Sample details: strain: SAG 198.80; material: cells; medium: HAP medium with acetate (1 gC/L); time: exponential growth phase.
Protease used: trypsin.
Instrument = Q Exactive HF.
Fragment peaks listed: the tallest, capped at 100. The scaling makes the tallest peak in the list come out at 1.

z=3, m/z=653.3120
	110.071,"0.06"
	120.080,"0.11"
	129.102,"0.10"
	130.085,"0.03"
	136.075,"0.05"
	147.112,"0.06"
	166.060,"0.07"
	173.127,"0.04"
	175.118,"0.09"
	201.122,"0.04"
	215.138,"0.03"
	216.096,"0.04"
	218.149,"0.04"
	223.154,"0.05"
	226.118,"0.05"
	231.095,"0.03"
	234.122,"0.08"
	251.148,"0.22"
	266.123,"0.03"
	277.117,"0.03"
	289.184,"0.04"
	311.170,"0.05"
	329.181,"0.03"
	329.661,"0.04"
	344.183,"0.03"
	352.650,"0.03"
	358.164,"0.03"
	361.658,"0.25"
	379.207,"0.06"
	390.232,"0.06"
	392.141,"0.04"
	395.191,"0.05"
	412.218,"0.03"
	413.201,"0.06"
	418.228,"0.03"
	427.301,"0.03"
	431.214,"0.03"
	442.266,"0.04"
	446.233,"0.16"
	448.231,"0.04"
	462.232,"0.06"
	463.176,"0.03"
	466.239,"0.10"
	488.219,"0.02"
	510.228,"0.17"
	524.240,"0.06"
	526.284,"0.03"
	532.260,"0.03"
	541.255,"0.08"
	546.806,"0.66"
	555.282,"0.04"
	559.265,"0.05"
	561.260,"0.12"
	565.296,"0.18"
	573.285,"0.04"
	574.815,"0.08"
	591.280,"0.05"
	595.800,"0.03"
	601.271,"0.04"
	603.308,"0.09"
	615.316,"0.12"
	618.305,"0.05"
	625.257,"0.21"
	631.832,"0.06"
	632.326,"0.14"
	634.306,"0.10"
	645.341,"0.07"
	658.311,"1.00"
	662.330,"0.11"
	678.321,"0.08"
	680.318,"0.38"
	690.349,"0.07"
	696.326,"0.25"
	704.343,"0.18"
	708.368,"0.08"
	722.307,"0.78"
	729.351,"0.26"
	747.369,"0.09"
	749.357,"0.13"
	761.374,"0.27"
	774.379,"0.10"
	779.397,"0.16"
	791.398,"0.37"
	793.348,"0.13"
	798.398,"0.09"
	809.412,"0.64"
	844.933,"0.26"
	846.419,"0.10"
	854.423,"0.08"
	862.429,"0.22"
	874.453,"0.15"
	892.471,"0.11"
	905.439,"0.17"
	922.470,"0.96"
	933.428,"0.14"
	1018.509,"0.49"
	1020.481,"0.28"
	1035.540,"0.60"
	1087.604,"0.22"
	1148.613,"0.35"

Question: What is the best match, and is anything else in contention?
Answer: FKDEIGALSGFAPDSTM[+15.9949]R
How sure: 99%
Other contenders: none

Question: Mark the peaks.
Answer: y1 (175.118), y4 (510.228), y5 (625.257), y6 (722.307), y6^2 (361.658), y7 (793.348), b6 (690.349), b7 (761.374), b8 (874.453), b10 (1018.509), y4-CH4SO (446.233), y5-CH4SO (561.260), y6-CH4SO (658.311), y6-CH4SO^2 (329.661), y6-H2O^2 (352.650), y7-CH4SO (729.351), y9-CH4SO (933.428), b5-H2O (615.316), int GALS (329.181), imm(F) (120.080)
Apparently also in the isolation window: IHQSITEILNKDFEAAK, charge 3, m/z 653.01; its peaks: y1 (147.112), y2 (218.149), b2 (251.148), y3 (289.184), b3 (379.207), y4 (418.228), b4 (466.239), y5 (565.296), y6 (680.318), b7 (809.412), y9 (1035.540)